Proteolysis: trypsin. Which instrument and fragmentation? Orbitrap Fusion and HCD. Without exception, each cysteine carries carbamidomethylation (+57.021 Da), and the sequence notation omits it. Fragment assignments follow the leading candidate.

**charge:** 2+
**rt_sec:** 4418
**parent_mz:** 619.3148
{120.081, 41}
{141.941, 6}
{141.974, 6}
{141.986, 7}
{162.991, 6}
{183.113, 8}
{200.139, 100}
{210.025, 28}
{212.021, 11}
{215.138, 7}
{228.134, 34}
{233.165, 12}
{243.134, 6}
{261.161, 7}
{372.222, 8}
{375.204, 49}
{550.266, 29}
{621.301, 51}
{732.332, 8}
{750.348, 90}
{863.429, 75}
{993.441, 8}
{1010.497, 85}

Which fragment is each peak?
mz,ion
550.266,y5
621.301,y6 +A
750.348,y7 +E
863.429,y8 +I
1010.497,y9 +F
228.134,b2 +NL
375.204,b3 +F
732.332,y7-H2O
200.139,a2
215.138,internal-IE-CO
233.165,internal-LF-CO
243.134,internal-IE
261.161,internal-LF
120.081,imm F

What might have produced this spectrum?
NLFIEAGCSVK, secure, 99%

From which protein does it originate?
Polypyrimidine tract-binding protein 3 (PTBP3, O95758), residues 493 to 503.

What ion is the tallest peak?
The signal at m/z 200.139 corresponds to a2, namely the first 2 residues (NL), charge 1+, minus CO.